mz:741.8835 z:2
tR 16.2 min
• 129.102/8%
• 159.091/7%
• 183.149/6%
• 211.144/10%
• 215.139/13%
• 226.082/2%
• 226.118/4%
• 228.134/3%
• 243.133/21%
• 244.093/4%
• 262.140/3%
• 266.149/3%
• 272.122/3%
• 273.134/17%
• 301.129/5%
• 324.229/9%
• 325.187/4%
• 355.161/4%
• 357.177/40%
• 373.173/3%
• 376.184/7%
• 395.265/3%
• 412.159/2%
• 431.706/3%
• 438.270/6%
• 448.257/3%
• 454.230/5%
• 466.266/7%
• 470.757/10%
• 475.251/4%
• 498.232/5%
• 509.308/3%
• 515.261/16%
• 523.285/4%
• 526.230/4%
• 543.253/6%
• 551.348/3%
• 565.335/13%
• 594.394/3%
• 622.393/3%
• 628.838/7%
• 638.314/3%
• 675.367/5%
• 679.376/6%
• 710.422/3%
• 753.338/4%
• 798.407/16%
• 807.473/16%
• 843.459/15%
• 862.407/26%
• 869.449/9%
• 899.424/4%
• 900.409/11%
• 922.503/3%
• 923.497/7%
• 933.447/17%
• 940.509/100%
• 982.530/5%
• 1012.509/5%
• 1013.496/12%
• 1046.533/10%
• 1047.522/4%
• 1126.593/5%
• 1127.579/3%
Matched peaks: 262.14 (y2) | 376.18 (y3) | 475.25 (y4) | 675.37 (y6) | 843.46 (y8) | 940.51 (y9) | 470.76 (y9++) | 1126.59 (y10) | 243.13 (b2) | 357.18 (b3) | 543.25 (b4) | 922.50 (y9-H2O) | 923.50 (y9-NH3) | 526.23 (b4-NH3) | 215.14 (a2) | 515.26 (a4) | 226.08 (int. EN-H2O) | 244.09 (int. EN) | 266.15 (int. PPA) | 273.13 (int. NW-CO) | 301.13 (int. NW) | 565.34 (int. PPASLV) | 159.09 (W immonium)
Candidates:
1. LENWPPASLVNKD, probability 99%
Modified residues: none
Formula: C67H103N17O21
Precursor mass error: +0.7 ppm
Share of listed intensity explained: 54%
Bonds covered: 8 of 12
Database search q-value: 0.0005
Precursor neutral mass: 1481.752 Da
Order taken from the database: L1-E2, P6-A7, S8-L9, K12-D13
Probably co-isolated: VGDTVIFNDGYGVK, charge 2, m/z 742.37; its peaks: 272.12 (b3) | 373.17 (b4) | 466.27 (y4) | 523.29 (y5) | 638.31 (y6) | 899.42 (y8) | 1012.51 (y9)

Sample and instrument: Sample conditions: organism: unclassified Chromatiaceae bacterium; strain: isolate SS13; material: cells. Digestion: trypsin. Instrument | Q Exactive HF.